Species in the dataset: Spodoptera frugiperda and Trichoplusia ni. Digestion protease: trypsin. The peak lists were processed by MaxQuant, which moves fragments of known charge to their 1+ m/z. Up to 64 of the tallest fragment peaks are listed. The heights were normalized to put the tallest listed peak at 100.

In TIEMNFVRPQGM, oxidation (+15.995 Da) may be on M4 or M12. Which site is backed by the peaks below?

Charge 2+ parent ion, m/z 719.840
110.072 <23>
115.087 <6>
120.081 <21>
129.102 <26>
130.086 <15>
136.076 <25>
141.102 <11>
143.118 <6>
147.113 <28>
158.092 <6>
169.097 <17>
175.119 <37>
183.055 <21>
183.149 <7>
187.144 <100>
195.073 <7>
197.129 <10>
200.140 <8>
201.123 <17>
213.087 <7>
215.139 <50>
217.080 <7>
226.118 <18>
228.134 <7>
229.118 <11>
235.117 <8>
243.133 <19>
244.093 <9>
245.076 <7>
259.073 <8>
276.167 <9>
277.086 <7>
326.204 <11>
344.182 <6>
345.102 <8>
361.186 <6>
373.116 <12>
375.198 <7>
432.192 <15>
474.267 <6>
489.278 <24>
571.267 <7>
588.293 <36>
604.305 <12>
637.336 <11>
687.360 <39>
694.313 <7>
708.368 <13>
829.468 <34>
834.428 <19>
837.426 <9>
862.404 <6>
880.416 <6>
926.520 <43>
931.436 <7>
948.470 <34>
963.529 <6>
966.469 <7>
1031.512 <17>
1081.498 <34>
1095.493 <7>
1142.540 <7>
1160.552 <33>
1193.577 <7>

M4 carries the modification: TIEM(ox)NFVRPQGM. Agreement with y5 at 588.293, y6 at 687.360 and y8 at 948.470 is found for M4 but not for M12.

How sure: very likely, 90%
Annotated peaks:
| m/z | ion |
|---|---|
| 432.192 | y4 |
| 588.293 | y5 |
| 687.360 | y6 |
| 834.428 | y7 |
| 948.470 | y8 |
| 1095.493 | y9 |
| 215.139 | b2 |
| 344.182 | b3 |
| 571.267 | y5-NH3 |
| 931.436 | y8-NH3 |
| 1031.512 | y9-CH4SO |
| 1160.552 | y10-CH4SO |
| 197.129 | b2-H2O |
| 187.144 | a2 |
| 361.186 | NFV internal |
| 120.081 | imm(F) |